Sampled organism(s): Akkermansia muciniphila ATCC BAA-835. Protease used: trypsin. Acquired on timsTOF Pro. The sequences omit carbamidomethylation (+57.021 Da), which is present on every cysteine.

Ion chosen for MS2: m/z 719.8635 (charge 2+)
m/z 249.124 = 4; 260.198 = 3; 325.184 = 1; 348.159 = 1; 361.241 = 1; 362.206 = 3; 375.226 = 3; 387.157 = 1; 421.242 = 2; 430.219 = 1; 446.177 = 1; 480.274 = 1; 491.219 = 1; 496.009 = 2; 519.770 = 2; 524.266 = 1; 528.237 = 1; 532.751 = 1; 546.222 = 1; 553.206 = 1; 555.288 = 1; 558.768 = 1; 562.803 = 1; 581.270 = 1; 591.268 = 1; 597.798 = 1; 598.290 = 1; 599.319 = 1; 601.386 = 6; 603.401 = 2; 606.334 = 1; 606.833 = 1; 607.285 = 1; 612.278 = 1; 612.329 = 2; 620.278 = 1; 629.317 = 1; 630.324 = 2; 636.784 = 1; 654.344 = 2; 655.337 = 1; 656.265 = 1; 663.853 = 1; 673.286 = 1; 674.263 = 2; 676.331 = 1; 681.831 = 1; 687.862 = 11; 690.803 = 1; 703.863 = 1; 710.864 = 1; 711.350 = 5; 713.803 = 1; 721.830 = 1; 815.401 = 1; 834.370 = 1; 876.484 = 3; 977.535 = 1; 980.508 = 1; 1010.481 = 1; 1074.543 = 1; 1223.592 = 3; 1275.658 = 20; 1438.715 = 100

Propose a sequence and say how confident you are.
YPSNTQM(+15.99)LLDLK (99%)

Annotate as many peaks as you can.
{"y2": 260.198, "b3": 348.159, "y3": 375.226, "y8-H2O++": 480.274, "b5-NH3": 546.222, "y5": 601.386, "y11-H2O++": 629.317, "b6-H2O": 673.286, "precursor-H2O++": 710.864, "precursor-NH3++": 711.350, "y7": 876.484, "y8": 977.535, "y9-NH3": 1074.543, "y11": 1275.658}

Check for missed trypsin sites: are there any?
No missed sites.

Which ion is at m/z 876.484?
Ion: y7. m/z: 876.484. Corresponds to the last 7 residues (QMLLDLK), charge 1+.

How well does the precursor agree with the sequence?
The calculated m/z equals 719.8660; accordingly, the error equals -3.4 ppm.

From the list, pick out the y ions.
y2, y3, y5, y7, y8 and y11.